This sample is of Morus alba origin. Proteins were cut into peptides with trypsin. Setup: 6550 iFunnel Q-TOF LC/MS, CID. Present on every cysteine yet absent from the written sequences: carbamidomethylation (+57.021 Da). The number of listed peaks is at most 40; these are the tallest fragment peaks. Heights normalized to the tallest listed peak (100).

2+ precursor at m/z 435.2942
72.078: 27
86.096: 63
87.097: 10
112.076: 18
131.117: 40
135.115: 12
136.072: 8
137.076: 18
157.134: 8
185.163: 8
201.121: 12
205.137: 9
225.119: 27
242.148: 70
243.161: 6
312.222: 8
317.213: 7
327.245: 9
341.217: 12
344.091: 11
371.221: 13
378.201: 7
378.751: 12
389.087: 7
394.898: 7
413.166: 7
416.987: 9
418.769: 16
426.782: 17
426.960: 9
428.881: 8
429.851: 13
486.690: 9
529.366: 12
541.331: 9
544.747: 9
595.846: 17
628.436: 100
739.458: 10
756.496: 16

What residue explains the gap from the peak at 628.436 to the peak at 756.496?
Spacing 128.060 -> glutamine (Q), residue mass 128.059.

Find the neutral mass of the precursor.
868.574 Da; that is (m/z − 1.00728) times 2.

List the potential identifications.
LQVIVLGK, very likely, 95%

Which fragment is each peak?
628.44 y6; 242.15 b2; 86.10 immonium L/I; 225.12 b2-NH3; 72.08 immonium V; 426.78 p-NH3^2; 756.50 y7; 378.75 y7^2; 529.37 y5; 341.22 b3; 739.46 y7-NH3; 317.21 y3

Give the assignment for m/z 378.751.
You are looking at y7^2 at m/z 378.751, which corresponds to the last 7 residues (QVIVLGK), charge 2+.

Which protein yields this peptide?
ADP/ATP translocase (L484_010327, W9QNM9, Morus notabilis), residues 358 to 365.